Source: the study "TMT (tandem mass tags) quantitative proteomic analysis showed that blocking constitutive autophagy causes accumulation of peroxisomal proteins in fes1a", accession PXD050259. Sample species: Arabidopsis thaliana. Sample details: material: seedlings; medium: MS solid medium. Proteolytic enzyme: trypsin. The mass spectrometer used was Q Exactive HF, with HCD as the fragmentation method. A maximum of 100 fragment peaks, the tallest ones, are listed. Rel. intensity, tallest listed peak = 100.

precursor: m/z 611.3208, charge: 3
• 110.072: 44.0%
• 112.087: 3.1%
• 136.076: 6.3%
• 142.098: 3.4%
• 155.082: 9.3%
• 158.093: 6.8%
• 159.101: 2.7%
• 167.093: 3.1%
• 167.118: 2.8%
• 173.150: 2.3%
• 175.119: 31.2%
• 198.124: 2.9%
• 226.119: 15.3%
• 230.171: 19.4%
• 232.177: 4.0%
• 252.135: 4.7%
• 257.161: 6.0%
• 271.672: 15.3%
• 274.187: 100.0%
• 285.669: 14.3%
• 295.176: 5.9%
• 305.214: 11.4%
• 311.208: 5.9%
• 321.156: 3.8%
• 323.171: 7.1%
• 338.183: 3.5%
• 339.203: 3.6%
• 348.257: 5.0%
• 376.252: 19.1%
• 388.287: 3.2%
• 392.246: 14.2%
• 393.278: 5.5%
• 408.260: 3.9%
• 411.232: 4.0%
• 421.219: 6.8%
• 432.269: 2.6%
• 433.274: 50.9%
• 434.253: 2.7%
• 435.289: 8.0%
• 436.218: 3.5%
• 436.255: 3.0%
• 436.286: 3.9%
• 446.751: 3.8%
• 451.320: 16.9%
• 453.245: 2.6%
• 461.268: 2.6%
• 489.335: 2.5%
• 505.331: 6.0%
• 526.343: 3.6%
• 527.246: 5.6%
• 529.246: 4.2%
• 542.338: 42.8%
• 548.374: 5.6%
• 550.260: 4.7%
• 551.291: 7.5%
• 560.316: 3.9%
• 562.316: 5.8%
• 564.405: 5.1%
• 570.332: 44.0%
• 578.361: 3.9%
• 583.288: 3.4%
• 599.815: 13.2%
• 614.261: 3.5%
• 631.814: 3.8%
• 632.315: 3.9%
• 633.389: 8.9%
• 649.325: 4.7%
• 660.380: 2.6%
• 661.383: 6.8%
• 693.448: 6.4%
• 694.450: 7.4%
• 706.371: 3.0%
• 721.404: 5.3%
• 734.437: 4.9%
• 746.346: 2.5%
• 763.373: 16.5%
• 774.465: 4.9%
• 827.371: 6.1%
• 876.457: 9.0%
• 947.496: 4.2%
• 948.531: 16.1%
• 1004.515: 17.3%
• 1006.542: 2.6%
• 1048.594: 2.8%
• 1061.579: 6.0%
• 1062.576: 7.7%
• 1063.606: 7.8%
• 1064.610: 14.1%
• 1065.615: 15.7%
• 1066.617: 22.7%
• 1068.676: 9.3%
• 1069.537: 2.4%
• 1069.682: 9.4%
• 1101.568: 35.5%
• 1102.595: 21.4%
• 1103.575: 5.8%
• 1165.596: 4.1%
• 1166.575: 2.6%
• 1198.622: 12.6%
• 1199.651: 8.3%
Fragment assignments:
110.072 Imm-H
112.087 Imm-R-NH3
136.076 Imm-Y
158.093 y(1)-NH3
175.119 y(1)
226.119 int(PGA)
252.135 int(PPG)
285.669 b(3) 2+
305.214 whole tag
321.156 y(2)-NH3
323.171 int(PPGA)
338.183 y(2)
339.203 int(PGAI)
348.257 a(1)
376.252 b(1)
411.232 b(6) 2+
421.219 y(3)-CH4SO
433.274 b(2)
436.255 int(PPGAI)
446.751 b(7) 2+
453.245 int(PGAIN)
542.338 a(3)
550.260 y(4)-CH4SO
551.291 y(10)-CH4SO 2+
560.316 b(9) 2+
570.332 b(3)
583.288 y(10) 2+
599.815 y(11)-CH4SO 2+
614.261 y(4)
631.814 y(11) 2+
632.315 y(11) 2+ M+1
763.373 y(6)-CH4SO
827.371 y(6)
876.457 y(7)-CH4SO
947.496 y(8)-CH4SO
1004.515 y(9)-CH4SO
1101.568 y(10)-CH4SO
1102.595 b(9)-NH3
1198.622 y(11)-CH4SO
Proposed peptides: {"(tmtpro)-AGHPPGAINVEM(ox)YR": "secure"}
Modified residues: a TMTpro tag on the N-terminus and oxidation on M12; Chemical formula: C74[13C]7H127N21[15N]2O23S; Calculated mass: 1830.9371 Da; Precursor mass error: +1.9 ppm; Bonds covered: 11 of 13; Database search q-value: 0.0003; From protein: Rhodanese-like domain-containing protein 14, chloroplastic (At4g27700, Q94A65); Location: 104-117; Taxon: Arabidopsis thaliana; Observed mass: 1830.941 Da; Stretches of unproven order: P5-G6, E11-M12